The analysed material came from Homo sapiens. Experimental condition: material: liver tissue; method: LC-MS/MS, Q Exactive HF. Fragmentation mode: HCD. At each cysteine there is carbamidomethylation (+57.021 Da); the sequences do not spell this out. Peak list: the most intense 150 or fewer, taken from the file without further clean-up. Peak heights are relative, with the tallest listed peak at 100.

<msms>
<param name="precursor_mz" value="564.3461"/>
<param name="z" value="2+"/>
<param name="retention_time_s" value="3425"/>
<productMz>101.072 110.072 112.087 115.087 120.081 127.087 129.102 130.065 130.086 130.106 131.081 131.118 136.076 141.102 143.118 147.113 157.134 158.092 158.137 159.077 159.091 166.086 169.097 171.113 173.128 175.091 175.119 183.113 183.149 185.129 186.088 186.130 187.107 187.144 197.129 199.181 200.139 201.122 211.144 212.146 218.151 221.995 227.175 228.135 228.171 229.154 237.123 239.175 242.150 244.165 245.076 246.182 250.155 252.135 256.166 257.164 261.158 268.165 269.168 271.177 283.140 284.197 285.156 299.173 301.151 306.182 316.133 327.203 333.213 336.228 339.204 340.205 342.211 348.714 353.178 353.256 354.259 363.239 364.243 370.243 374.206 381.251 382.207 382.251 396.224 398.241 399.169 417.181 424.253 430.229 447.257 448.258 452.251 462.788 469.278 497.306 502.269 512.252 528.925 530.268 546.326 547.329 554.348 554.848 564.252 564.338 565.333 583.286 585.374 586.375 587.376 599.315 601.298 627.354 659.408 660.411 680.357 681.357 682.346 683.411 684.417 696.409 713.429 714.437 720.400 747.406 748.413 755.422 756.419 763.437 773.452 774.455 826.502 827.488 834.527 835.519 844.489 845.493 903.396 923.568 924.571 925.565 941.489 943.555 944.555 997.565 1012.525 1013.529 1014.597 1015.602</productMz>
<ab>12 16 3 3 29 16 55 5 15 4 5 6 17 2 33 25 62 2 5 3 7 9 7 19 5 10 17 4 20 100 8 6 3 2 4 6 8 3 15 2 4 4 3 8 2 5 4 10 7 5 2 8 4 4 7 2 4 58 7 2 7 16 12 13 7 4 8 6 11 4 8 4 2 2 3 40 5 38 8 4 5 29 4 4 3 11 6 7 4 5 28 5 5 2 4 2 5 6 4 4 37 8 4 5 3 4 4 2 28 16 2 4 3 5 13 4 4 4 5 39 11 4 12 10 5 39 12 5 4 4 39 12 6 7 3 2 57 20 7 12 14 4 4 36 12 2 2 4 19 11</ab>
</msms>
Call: IAVANIVNSVK
Confidence in the match: 0.90
Molecular formula: C50H90N14O15
Theoretical neutral mass: 1126.6710 Da
Explained intensity: 42%
Bond coverage: 10 of 10
Species: Homo sapiens
Measured neutral mass: 1126.678 Da
Annotated peaks: 185.129 = b2, 157.134 = a2, 844.489 = y8, 129.102 = y1-H2O, 773.452 = y7, 546.326 = y5, 943.555 = y9, 447.257 = y4, 147.113 = y1, 845.493 = y8 isotope, 1014.597 = y10, 284.197 = b3, 130.086 = y1-NH3, 659.408 = y6, 299.173 = int ANI, 944.555 = y9 isotope, 774.455 = y7 isotope, 285.156 = int VAN, 333.213 = y3, 1015.602 = y10 isotope, 398.241 = int VANI, 547.329 = y5 isotope, 246.182 = y2, 242.150 = int AVA, 283.140 = int VNS-H2O, 301.151 = int VNS, 327.203 = int NIV, 186.130 = b2 isotope, 448.258 = y4 isotope, 452.251 = b5-NH3, 430.229 = y4-NH3, 158.137 = a2 isotope, 229.154 = y2-NH3, 469.278 = b5, 660.411 = y6 isotope, 130.106 = y1-H2O isotope, 997.565 = y10-NH3, 228.171 = y2-H2O